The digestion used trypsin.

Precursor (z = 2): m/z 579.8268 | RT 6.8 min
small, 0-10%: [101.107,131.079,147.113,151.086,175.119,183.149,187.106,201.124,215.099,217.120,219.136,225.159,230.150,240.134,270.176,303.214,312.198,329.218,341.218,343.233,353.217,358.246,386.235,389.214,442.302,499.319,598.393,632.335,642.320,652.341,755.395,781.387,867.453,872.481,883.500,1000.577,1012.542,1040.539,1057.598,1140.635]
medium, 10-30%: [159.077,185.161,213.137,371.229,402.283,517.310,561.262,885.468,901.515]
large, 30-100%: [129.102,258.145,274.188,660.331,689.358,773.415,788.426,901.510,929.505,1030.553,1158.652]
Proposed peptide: KTGVIVGDDVR, very high, 99%
Mods: none
Calculated monoisotopic mass: 1157.6404 Da
Error: -1.2 ppm
Intensity explained: 52%
Precursor neutral mass: 1157.639 Da
Order taken from the database: G7-D8
Peak assignments: 175.119 [y1]; 274.188 [y2]; 389.214 [y3]; 561.262 [y5]; 660.331 [y6]; 773.415 [y7]; 872.481 [y8]; 929.505 [y9]; 1030.553 [y10]; 230.150 [b2]; 386.235 [b4]; 499.319 [b5]; 598.393 [b6]; 885.468 [b9]; 642.320 [y6-H2O]; 1012.542 [y10-H2O]; 867.453 [b9-H2O]; 101.107 [a1]; 358.246 [a4]; 1158.652 [prec]; 240.134 [int TGV-H2O]; 258.145 [int TGV]; 371.229 [int TGVI]